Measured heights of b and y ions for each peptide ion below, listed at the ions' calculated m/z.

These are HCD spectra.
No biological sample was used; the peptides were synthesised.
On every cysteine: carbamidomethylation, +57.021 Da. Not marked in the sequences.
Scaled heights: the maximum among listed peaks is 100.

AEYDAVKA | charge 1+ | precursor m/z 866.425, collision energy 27
218.1499 [44] y2
317.2183 [18] y3
364.1503 [10] b3
388.2554 [18] y4
479.1772 [33] b4
503.2824 [19] y5
550.2144 [100] b5
649.2828 [54] b6
666.3457 [22] y6

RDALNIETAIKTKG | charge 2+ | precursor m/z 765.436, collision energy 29
204.1343 [37] y2
305.1819 [52] y3
433.2769 [32] y4
457.2405 [8] b8^2+
549.3011 [10] b10^2+
570.2994 [11] b5
663.8724 [68] b12^2+
727.9199 [72] b13^2+
812.4261 [25] b7
913.4738 [12] b8
984.5109 [54] b9
1097.5950 [100] b10
1225.6899 [77] b11
1326.7375 [10] b12

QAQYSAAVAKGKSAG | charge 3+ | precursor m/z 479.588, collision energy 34
147.0764 [14] y2
200.1030 [45] b2
234.1084 [10] y3
274.1635 [11] y6^2+
309.6821 [22] y7^2+
328.1616 [8] b3
359.2163 [28] y8^2+
362.2034 [9] y4
394.7349 [37] y9^2+
419.2249 [57] y5
430.2534 [44] y10^2+
473.7694 [88] y11^2+
538.2802 [2] b11^2+
547.3198 [57] y6
555.3011 [41] y12^2+
618.3569 [100] y7
649.2940 [2] b6
654.8489 [2] y14^2+
717.4254 [45] y8
720.3311 [1] b7
788.4625 [25] y9
859.4996 [14] y10
946.5316 [13] y11
1109.5950 [2] y12

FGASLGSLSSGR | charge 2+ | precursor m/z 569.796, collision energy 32
175.1190 [3] y1
205.0972 [41] b2
232.1404 [2] y2
276.1343 [14] b3
303.6639 [1] y6^2+
319.1725 [4] y3
363.1663 [7] b4
388.7167 [1] y8^2+
406.2045 [14] y4
432.2327 [1] y9^2+
467.7513 [1] y10^2+
476.2504 [2] b5
519.2885 [10] y5
533.2719 [1] b6
606.3206 [18] y6
620.3038 [1] b7
663.3420 [100] y7
776.4261 [27] y8
863.4581 [29] y9
934.4952 [9] y10
991.5167 [12] y11

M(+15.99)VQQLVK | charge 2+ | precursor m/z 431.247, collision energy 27
147.1128 [65] y1
246.1812 [28] y2
247.1111 [25] b2
308.1949 [2] y5^2+
357.7291 [1] y6^2+
359.2653 [14] y3
375.1697 [11] b3
487.3239 [21] y4
503.2282 [12] b4
615.3824 [100] y5
616.3123 [14] b5
714.4509 [27] y6
715.3807 [4] b6

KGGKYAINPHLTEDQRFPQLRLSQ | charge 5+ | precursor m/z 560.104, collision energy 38
147.0764 [52] y1
186.1237 [10] b2
234.1084 [6] y2
243.1452 [9] b3
303.1739 [4] b6^2+
347.1925 [6] y3
371.2401 [14] b4
421.2481 [5] y7^2+
463.2529 [3] y11^3+
465.2638 [6] b9^2+
503.2936 [7] y4
533.7933 [10] b10^2+
534.3035 [6] b5
572.8329 [8] y9^2+
590.3353 [5] b11^2+
605.3406 [22] b6
616.3777 [6] y5
623.3306 [19] y15^3+
636.8622 [100] y10^2+
655.6815 [8] y16^3+
694.3757 [17] y11^2+
705.3804 [8] b13^2+
718.4246 [15] b7
758.8970 [21] y12^2+
809.4208 [60] y13^2+
809.4240 [60] y20^3+
832.4676 [9] b8
841.4890 [21] y7
865.9628 [37] y14^2+
934.4923 [6] y15^2+
983.0187 [10] y16^2+
988.5574 [8] y8

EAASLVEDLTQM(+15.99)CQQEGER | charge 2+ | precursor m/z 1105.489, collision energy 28
175.1190 [32] y1
201.0870 [3] b2
272.1241 [6] b3
304.1616 [11] y2
359.1561 [16] b4
361.1830 [77] y3
472.2402 [52] b5
490.2256 [57] y4
571.3086 [44] b6
618.2842 [55] y5
700.3512 [24] b7
746.3428 [35] y6
815.3781 [40] b8
869.8722 [18] y14^2+
906.3734 [86] y7
926.4142 [5] y15^2+
928.4622 [25] b9
969.9302 [6] y16^2+
1005.4488 [6] y17^2+
1029.5099 [16] b10
1053.4088 [85] y8
1157.5685 [5] b11
1181.4674 [78] y9
1282.5150 [100] y10
1304.6039 [6] b12
1395.5991 [33] y11
1510.6261 [38] y12
1639.6687 [36] y13
1738.7371 [11] y14

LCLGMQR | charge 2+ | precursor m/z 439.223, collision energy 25
175.1190 [23] y1
246.1234 [16] y4^2+
274.1220 [41] b2
382.6807 [16] y6^2+
387.2061 [5] b3
434.2180 [3] y3
491.2395 [50] y4
604.3235 [100] y5
764.3542 [33] y6

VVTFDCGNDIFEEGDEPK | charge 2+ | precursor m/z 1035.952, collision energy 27
147.1128 [5] y1
199.1441 [55] b2
244.1656 [57] y2
300.1918 [39] b3
373.2082 [7] y3
545.2566 [58] y5
562.2871 [20] b5
674.2991 [48] y6
755.3118 [18] y13^2+
803.3417 [54] y7
812.8252 [18] y14^2+
886.3594 [35] y15^2+
936.8832 [48] y16^2+
950.4102 [100] y8
1008.4091 [9] b9
1063.4943 [32] y9
1178.5211 [35] y10
1292.5641 [20] y11
1349.5856 [75] y12
1509.6162 [64] y13
1624.6432 [83] y14
1771.7115 [28] y15
1872.7593 [21] y16

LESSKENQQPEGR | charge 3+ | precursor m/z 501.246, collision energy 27
229.6215 [7] y4^2+
232.1404 [4] y2
243.1339 [29] b2
361.1830 [2] y3
458.2358 [52] y4
458.7222 [5] b8^2+
522.7515 [4] b9^2+
543.2703 [6] y9^2+
586.2944 [8] y5
586.7864 [7] y10^2+
630.3024 [100] y11^2+
694.8237 [30] y12^2+
828.3959 [3] y7
916.4371 [2] b8
957.4385 [3] y8